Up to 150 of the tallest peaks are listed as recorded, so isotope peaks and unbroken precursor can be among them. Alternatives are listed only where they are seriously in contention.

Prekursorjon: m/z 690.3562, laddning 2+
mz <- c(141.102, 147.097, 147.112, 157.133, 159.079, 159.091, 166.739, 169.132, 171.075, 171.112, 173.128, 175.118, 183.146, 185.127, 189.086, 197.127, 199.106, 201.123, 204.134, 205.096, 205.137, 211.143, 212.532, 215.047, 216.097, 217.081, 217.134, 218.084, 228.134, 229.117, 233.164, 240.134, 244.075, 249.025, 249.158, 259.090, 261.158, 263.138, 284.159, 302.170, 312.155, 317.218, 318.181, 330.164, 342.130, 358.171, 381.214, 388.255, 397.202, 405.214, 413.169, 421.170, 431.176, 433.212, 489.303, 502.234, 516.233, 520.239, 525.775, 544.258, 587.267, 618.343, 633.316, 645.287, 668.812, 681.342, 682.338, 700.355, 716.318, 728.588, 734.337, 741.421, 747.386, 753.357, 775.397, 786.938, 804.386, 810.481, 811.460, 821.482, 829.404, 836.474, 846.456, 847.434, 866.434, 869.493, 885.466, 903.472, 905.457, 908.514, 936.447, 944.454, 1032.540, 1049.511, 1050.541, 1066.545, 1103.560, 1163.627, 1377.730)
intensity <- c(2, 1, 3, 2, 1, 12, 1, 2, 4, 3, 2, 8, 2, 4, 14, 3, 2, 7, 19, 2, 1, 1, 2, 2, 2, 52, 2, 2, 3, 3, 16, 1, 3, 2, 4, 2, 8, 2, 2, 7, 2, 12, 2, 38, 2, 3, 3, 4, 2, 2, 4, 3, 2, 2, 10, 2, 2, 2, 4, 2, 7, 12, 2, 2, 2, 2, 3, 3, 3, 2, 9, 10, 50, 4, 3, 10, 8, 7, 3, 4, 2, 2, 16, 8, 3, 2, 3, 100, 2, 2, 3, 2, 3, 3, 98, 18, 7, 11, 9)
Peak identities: y1 +K at 147.112; y2 +G at 204.134; y3 +I at 317.218; y4 +A at 388.255; y5 +T at 489.303; y6 +E at 618.343; y7 +E at 747.386; y8 +V at 846.456; y9 +G at 903.472; y10 +F at 1050.541; y10++ at 525.775; y11 +I at 1163.627; b2 +TD at 217.081; b3 +I at 330.164; b6 +FGV at 633.316; y9-H2O at 885.466; y10-H2O at 1032.540; b3-H2O at 312.155; a2 at 189.086; a3 at 302.170; prec-H2O++ at 681.342; int(AI-CO) at 157.133; int(IG) at 171.112; int(AI) at 185.127; int(DI-CO) at 201.123; int(FG) at 205.096; int(DI) at 229.117; int(IF-CO) at 233.164; int(EE) at 259.090; int(IF) at 261.158; int(IFG) at 318.181; int(EETA) at 431.176; y2 13C at 205.137; b2 13C at 218.084
Putative peptide: TDIFGVEETAIGK, 99%
Modified residues: none | Formula: C61H98N14O22 | Share of listed intensity explained: 68% | Cleavages seen: 11 of 12 | Protein match: Splicing factor 3A subunit 1 (SF3A1, Q15459) | Residues: 474-486 | Order taken from the database: T1-D2

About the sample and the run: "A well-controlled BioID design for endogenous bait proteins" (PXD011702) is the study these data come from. Biological source: Homo sapiens. The sample: strain: HCT116; material: cells; treatment: doxorubicin and biotin; dose: doxorubicin 1 µM; biotin 50 µM; time: 24 h; medium: McCoy's 5A with dialyzed FBS; extract: streptavidin enrichment of biotinylated proteins. Protease: trypsin. The measurements were made on Q Exactive. Note that fragments of known charge are reported as if singly charged.